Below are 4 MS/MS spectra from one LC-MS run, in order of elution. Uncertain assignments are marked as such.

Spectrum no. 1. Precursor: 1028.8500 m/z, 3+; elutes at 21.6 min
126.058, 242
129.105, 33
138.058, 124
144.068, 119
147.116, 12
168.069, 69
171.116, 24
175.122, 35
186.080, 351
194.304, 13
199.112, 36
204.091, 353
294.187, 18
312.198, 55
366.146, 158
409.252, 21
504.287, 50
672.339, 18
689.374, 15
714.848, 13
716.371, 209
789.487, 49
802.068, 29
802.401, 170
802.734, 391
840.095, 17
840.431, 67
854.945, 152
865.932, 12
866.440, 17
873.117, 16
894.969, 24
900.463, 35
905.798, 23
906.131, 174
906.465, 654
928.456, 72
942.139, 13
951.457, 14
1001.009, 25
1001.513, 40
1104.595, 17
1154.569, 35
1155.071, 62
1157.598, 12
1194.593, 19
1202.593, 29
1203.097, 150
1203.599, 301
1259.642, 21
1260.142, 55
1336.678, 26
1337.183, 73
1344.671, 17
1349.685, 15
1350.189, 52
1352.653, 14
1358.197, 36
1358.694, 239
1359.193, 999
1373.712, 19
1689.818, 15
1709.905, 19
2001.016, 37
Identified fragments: y1 +R (175.122); y4 +VTE (504.287); y6 +PD (716.371); y8 +PD (928.456); y10 +TK (1157.598); y12(2+) +GE (672.339); y22(2+) (1154.569); y23(2+) +P (1203.097); y24(2+) +L (1259.642); y26(2+) +TP (1358.694); y26-18(2+) (1349.685); y22(2+) isotope (1155.071); y23(2+) isotope (1203.599); y24(2+) isotope (1260.142)
ID: LAIATPLPPTSAHGN(+0.98)VAEGETKPDPDVTER
Certainty: 60%
Next best: another sequence or form 40%
Neutral mass: 3083.528 Da

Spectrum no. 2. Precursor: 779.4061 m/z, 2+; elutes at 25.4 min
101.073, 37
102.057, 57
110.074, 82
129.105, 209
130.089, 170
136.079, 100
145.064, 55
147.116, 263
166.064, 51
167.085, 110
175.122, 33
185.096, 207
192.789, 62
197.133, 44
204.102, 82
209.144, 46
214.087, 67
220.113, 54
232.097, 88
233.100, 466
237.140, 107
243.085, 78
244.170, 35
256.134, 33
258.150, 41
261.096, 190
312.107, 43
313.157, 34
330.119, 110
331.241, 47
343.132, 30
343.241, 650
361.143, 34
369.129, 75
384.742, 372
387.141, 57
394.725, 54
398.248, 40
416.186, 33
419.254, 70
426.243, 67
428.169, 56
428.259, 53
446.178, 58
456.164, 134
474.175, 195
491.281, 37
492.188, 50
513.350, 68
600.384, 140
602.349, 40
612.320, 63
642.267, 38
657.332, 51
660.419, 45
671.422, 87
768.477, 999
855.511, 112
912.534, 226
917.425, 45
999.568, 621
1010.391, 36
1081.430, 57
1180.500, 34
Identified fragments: y5 (513.350); y7 +AS (671.422); y8(2+) +P (384.742); y11-18(2+) (491.281)
ID: (+43.01)-VREMSGSPASGIPVK
Certainty: 60%
Next best: another sequence or form 40%
Neutral mass: 1556.798 Da

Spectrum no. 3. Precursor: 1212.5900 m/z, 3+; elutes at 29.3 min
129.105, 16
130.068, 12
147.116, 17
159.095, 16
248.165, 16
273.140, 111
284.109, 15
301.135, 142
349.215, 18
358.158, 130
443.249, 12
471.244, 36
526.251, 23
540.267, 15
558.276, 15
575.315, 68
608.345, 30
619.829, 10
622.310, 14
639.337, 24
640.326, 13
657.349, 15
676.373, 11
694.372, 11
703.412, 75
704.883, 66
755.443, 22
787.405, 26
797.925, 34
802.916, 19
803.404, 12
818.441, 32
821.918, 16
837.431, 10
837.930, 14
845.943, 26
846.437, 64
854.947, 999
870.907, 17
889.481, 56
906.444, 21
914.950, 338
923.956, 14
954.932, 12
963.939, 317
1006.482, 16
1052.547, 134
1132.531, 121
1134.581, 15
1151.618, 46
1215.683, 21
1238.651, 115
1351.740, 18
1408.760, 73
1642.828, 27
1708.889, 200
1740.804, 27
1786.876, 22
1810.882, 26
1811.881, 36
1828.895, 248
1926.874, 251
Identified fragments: y1 +K (147.116); y2 +T (248.165); y3 +T (349.215); y5 +PE (575.315); y6 +K (703.412); y7 +D (818.441); y8 +A (889.481); y9 +Y (1052.547); y10 +V (1151.618); y11 +S (1238.651); y11(2+) (619.829); y12 +L (1351.740); y12(2+) (676.373); y13 +G (1408.760); y13(2+) (704.883); y14(2+) +W (797.925); y15 +N (1708.889); y15(2+) (854.947); y1-18 (129.105); y10-17 (1134.581); y15-18(2+) (845.943); y15-17(2+) (846.437); internal NWG (358.158); internal NWGL (471.244); internal EKNW (558.276); immonium W (159.095)
ID: RDTKTYMLAFDVNDEKNWGLSVYADKPETTK
Certainty: 90%
Next best: none
Neutral mass: 3634.748 Da

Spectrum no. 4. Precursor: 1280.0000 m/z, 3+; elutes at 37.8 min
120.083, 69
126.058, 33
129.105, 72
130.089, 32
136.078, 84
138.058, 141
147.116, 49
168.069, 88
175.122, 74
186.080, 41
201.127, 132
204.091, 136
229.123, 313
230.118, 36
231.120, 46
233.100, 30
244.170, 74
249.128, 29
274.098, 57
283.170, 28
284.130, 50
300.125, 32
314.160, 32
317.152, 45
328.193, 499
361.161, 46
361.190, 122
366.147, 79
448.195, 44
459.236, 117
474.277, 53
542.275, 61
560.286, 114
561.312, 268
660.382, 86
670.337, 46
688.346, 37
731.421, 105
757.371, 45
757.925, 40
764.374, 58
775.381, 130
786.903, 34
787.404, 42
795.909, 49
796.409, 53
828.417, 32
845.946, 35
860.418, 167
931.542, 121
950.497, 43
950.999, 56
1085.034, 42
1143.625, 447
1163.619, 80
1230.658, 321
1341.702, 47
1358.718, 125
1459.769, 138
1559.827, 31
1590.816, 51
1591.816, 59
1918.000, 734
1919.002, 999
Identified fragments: y3 +GER (361.190); y13 (1358.718); y4-17(2+) (229.123); y15-18(2+) (786.903); immonium F (120.083); immonium Y (136.078); y15-18(2+) isotope (787.404)
ID: (+43.01)-QTQVFISLLLWISGAYGDIVMTQSPDSLAVSLGER
Certainty: 45%
Next best: LADEQLSSVIQDMAVRQHLLTNLVEVDGRFVWR 20%; another sequence or form 35%
The evidence is split between these peptides.
Neutral mass: 3836.978 Da

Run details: The sample comes from Homo sapiens. Conditions of this sample: material: blood plasma; clinical group: obesity; extract: undepleted plasma digest. Fragmentation by HCD.